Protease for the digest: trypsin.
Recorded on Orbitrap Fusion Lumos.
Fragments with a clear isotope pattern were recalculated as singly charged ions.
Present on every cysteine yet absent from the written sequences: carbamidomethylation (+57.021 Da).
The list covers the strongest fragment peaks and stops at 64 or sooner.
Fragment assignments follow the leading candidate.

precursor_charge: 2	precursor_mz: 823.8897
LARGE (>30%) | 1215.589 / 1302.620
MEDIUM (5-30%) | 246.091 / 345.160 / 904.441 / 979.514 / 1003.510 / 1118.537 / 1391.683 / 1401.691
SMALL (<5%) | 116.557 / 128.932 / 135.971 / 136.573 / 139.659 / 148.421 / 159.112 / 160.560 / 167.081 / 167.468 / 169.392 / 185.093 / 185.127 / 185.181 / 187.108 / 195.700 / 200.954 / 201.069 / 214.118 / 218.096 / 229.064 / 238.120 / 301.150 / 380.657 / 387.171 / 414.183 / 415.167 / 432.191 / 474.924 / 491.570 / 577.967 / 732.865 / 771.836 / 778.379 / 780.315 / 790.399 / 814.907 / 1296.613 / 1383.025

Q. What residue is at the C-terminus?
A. R, that is, arginine.

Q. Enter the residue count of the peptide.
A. The peptide is 14 residues long.

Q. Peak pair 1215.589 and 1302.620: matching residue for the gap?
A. Here the gap is 87.031, a match for serine (S) with its residue mass of 87.032.

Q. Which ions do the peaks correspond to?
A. int. VS-CO at 159.112 | int. SP-H2O at 167.081 | int. SP at 185.093 | y1 at 185.127 | int. VS at 187.108 | int. NV at 214.118 | a2 at 218.096 | b2-NH3 at 229.064 | b2 at 246.091 | int. NVS at 301.150 | b3 at 345.160 | b4-H2O at 414.183 | b4-NH3 at 415.167 | b4 at 432.191 | y6 at 790.399 | y7 at 904.441 | y8 at 1003.510 | y9 at 1118.537 | y10 at 1215.589 | y11 at 1302.620 | y12 at 1401.691

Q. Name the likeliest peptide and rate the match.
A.
1. MNVSPDVNYEELAR[+10.0083] [99%]

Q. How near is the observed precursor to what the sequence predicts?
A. The calculated value is m/z 823.8895, and the resulting error is +0.2 ppm.

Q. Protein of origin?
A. 26S proteasome regulatory subunit 6A (PSMC3, P17980), residues 373 to 386.

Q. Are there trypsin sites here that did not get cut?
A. It has none.